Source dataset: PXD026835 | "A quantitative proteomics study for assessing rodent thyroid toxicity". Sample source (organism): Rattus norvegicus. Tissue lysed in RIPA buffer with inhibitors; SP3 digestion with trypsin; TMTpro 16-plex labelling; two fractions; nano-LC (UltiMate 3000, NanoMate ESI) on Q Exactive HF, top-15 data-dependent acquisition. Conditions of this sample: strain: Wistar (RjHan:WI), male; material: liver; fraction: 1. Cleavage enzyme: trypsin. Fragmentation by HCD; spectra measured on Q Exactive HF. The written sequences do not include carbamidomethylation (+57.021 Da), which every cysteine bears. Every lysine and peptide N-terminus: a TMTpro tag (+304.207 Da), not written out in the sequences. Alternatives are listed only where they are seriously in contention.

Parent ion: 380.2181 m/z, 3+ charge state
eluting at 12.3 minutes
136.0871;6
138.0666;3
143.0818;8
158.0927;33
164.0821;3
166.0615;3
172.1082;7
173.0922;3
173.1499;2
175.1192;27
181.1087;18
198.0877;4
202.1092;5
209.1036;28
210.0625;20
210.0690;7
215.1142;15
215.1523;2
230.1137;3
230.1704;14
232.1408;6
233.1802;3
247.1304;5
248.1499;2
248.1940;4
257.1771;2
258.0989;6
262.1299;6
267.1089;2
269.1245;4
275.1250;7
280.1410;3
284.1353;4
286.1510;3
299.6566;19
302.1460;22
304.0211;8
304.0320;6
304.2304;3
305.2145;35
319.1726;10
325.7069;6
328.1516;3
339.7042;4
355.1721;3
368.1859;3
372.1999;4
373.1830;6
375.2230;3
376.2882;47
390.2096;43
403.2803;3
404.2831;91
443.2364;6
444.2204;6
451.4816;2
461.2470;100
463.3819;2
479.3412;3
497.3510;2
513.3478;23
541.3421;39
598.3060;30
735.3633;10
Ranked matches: {"VHHAASGR": 0.99}
Monoisotopic mass: 1137.6328 Da
Intensity explained: 81%
Source protein: Galactose mutarotase (Galm, Q66HG4)
Protein positions: 260-267
Organism: Rattus norvegicus
Measured neutral mass: 1137.632 Da
Residues the ladder does not order: none
Peak labels: y1 175.12, y2 232.14, y3 319.17, y4 390.21, y5 461.25, y6 598.31, y6^2 299.66, y7 735.36, y7^2 368.19, b1 404.28, b2 541.34, b3^2 339.70, b4^2 375.22, y1-NH3 158.09, y2-NH3 215.11, y3-NH3 302.15, y4-H2O 372.20, y4-NH3 373.18, y5-H2O 443.24, y5-NH3 444.22, a1 376.29, a2 513.35, int(AA) 143.08, int(HA-CO) 181.11, int(HA) 209.10, int(AAS) 230.11, int(HH-CO) 247.13, int(HH) 275.13, int(HAA) 280.14, cleaved tag 305.21